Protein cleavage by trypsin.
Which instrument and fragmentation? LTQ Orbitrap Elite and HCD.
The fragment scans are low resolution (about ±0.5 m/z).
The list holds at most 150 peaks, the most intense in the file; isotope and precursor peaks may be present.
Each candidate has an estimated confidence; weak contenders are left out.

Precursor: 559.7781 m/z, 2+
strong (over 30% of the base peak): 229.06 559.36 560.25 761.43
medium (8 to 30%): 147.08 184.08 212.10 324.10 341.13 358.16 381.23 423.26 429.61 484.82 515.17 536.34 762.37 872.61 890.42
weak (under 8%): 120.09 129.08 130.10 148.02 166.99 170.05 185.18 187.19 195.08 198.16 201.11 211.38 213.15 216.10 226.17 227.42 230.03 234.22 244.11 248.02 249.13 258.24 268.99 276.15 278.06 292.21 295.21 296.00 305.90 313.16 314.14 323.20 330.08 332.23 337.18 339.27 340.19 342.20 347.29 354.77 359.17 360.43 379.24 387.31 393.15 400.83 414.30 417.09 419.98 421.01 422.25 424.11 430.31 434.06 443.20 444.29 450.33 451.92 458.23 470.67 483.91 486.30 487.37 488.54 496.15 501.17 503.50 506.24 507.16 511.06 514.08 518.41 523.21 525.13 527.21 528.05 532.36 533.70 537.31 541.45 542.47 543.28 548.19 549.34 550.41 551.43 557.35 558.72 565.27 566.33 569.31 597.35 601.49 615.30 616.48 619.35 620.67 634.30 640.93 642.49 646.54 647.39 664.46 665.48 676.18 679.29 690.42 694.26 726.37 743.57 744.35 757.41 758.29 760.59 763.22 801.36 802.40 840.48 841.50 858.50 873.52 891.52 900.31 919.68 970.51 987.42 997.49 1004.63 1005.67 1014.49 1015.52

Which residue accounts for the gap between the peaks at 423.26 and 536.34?
The step is 113.08; leucine or isoleucine (L/I) has residue mass 113.08 and matches it.

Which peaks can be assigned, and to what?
[(147.08, "y1"), (276.15, "y2"), (423.26, "y3"), (536.34, "y4"), (761.43, "y6"), (381.23, "y6 2+"), (890.42, "y7"), (229.06, "b2"), (358.16, "b3"), (212.10, "b2-NH3"), (341.13, "b3-NH3"), (565.27, "b5-H2O"), (679.29, "b6-NH3"), (201.11, "a2"), (120.09, "Imm-F"), (359.17, "b3 isotope"), (424.11, "y3 isotope"), (762.37, "y6 isotope"), (891.52, "y7 isotope")]

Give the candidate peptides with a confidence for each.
{"NNEPQIFEK": "very high, 99%"}

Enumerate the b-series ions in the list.
b2 and b3.